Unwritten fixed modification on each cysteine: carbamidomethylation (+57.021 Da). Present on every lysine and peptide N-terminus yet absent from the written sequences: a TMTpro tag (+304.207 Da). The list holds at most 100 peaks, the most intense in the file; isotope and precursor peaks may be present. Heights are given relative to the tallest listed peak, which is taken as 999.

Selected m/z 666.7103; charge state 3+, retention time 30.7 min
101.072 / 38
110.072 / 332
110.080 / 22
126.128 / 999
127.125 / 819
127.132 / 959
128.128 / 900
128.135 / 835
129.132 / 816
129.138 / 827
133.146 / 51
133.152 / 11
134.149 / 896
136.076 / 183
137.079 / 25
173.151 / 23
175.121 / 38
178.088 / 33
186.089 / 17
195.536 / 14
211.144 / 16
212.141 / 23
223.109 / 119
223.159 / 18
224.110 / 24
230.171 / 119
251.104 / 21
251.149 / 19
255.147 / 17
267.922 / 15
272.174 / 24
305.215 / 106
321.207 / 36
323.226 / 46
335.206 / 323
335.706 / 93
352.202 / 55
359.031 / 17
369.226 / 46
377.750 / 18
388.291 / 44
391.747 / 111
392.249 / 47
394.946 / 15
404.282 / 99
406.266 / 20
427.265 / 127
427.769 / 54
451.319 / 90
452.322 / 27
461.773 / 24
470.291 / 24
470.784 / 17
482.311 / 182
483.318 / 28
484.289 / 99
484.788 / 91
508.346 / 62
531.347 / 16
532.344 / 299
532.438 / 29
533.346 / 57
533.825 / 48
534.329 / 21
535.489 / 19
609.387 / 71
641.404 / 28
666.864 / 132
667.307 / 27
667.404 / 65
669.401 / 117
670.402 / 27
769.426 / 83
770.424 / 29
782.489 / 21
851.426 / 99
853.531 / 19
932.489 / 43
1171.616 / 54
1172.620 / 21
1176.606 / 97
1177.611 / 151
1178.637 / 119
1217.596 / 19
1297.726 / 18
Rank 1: VQHLANVYCTGK (prob. 99%)
Modifications: only the fixed ones; Calculated monoisotopic mass: 1997.1014 Da; Error: +3.9 ppm; Cleavages seen: 11 of 11; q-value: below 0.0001; Organism: Mus musculus; Measured neutral mass: 1997.109 Da
Ions assigned: 101.072 is imm. Q; 110.072 is imm. H; 126.128 is reporter; 127.125 is reporter; 127.132 is reporter; 128.128 is reporter; 128.135 is reporter; 129.132 is reporter; 129.138 is reporter; 133.146 is reporter; 133.152 is reporter; 134.149 is reporter; 136.076 is imm. Y; 137.079 is imm. Y M+1; 186.089 is AN internal; 305.215 is tag ion; 335.206 is b3++; 335.706 is b3++ M+1; 391.747 is b4++; 392.249 is b4++ M+1; 404.282 is b1; 427.265 is b5++; 427.769 is b5++ M+1; 451.319 is y1; 452.322 is y1 M+1; 484.289 is b6++; 484.788 is b6++ M+1; 508.346 is y2; 532.344 is b2; 533.346 is b2 M+1; 533.825 is b7++; 534.329 is b7++ M+1; 609.387 is y3; 641.404 is a3; 669.401 is b3; 670.402 is b3 M+1; 769.426 is y4; 770.424 is y4 M+1; 782.489 is b4; 853.531 is b5; 932.489 is y5

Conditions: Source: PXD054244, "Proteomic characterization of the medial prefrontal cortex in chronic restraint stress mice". Source organism: Mus musculus. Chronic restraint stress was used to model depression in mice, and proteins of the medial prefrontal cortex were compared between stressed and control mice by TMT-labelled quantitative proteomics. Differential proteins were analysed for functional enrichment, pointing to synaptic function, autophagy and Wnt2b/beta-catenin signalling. Sample details: material: medial prefrontal cortex. Proteolytic enzyme: trypsin. Instrument for these spectra: Orbitrap Fusion Lumos.